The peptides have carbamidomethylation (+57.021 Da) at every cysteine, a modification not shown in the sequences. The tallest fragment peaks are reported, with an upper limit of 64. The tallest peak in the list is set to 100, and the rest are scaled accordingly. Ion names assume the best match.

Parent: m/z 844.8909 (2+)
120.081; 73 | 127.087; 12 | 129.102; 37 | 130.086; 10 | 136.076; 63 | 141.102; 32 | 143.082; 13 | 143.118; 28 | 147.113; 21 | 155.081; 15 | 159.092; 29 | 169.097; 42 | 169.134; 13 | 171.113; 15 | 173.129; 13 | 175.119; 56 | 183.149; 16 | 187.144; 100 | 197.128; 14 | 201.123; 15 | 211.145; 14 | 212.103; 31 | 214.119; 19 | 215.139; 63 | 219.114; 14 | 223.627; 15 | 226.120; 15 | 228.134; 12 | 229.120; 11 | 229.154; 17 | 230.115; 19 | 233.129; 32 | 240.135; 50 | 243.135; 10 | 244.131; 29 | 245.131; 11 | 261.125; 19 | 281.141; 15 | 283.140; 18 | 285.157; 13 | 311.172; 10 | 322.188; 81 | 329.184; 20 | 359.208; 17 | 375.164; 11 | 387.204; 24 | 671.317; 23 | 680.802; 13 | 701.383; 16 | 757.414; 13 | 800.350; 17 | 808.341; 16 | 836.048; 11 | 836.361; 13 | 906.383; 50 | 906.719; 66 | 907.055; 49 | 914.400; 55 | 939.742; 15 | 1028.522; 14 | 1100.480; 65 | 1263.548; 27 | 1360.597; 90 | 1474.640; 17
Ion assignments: y1 +R 175.12 | y2 +F 322.19 | y5 +SFD 671.32 | y7 +NE 914.40 | y8 +W 1100.48 | y9 +Y 1263.55 | y10 +P 1360.60 | y10^2 680.80 | y11 +N 1474.64 | b2 +TL 215.14 | b3 +N 329.18 | b2-18 197.13 | b3-18 311.17 | a2 187.14 | int NP 212.10 | int LN 228.13 | int PY-28 233.13 | int PY 261.13 | int NPY 375.16 | imm. F 120.08 | imm. Y 136.08 | imm. W 159.09
Peptide: TLNPYWNESFDFR
Reliability: confident, 99%
PTMs: none
Molecular formula: C79H105N19O23
Precursor mass error: +2.5 ppm
Intensity explained: 51%
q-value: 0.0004
Precursor neutral mass: 1687.767 Da
Residues the ladder does not order: T1-L2, N7-E8, S9-D11

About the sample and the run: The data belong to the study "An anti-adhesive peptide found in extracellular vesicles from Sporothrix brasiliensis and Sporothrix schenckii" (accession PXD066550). Origin (species): Sporothrix sp. Digestion protease: trypsin. Instrument: Orbitrap Exploris 480 (fragmentation by HCD).